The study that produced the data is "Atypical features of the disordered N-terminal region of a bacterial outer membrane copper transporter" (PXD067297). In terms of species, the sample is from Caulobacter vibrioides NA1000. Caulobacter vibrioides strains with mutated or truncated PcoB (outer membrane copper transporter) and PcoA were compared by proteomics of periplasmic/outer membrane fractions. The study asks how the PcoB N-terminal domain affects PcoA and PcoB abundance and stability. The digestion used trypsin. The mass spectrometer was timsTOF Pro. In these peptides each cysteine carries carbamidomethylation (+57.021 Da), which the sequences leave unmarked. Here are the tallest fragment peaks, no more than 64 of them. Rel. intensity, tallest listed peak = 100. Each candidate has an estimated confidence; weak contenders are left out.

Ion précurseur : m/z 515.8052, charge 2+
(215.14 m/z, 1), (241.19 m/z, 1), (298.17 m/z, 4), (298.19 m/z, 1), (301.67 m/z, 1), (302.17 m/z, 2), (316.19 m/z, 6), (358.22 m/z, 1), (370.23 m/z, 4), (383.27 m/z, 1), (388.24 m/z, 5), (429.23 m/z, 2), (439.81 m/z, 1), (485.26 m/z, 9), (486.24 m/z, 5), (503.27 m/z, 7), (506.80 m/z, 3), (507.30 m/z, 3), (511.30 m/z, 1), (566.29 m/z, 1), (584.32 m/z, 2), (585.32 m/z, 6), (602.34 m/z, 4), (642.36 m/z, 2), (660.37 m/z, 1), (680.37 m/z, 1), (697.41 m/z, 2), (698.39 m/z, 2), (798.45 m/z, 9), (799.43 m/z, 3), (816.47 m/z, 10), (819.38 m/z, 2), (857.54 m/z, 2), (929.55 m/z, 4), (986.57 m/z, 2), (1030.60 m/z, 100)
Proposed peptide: TLTLVDGRR, almost certain, 99%
Mods: none
Monoisotopic mass: 1029.5931 Da
Precursor error: +2.7 ppm
Cleavages seen: 6 of 8
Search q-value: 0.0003
Taxon: Caulobacter vibrioides
Matched peaks:
(215.14 m/z, 1) (b(2)), (241.19 m/z, 1) (unassigned), (298.17 m/z, 4) (b(3)-H2O), (298.19 m/z, 1) (unassigned), (301.67 m/z, 1) (y(5) 2+), (302.17 m/z, 2) (unassigned), (316.19 m/z, 6) (b(3)), (358.22 m/z, 1) (y(6) 2+), (370.23 m/z, 4) (unassigned), (383.27 m/z, 1) (unassigned), (388.24 m/z, 5) (y(3)), (429.23 m/z, 2) (unassigned), (439.81 m/z, 1) (unassigned), (485.26 m/z, 9) (y(4)-H2O), (486.24 m/z, 5) (y(4)-NH3), (503.27 m/z, 7) (y(4)), (506.80 m/z, 3) (parent-H2O 2+), (507.30 m/z, 3) (parent-NH3 2+), (511.30 m/z, 1) (unassigned), (566.29 m/z, 1) (unassigned), (584.32 m/z, 2) (y(5)-H2O), (585.32 m/z, 6) (y(5)-NH3), (602.34 m/z, 4) (y(5)), (642.36 m/z, 2) (unassigned), (660.37 m/z, 1) (unassigned), (680.37 m/z, 1) (unassigned), (697.41 m/z, 2) (y(6)-H2O), (698.39 m/z, 2) (y(6)-NH3), (798.45 m/z, 9) (y(7)-H2O), (799.43 m/z, 3) (y(7)-NH3), (816.47 m/z, 10) (y(7)), (819.38 m/z, 2) (unassigned), (857.54 m/z, 2) (unassigned), (929.55 m/z, 4) (y(8)), (986.57 m/z, 2) (unassigned), (1030.60 m/z, 100) (parent)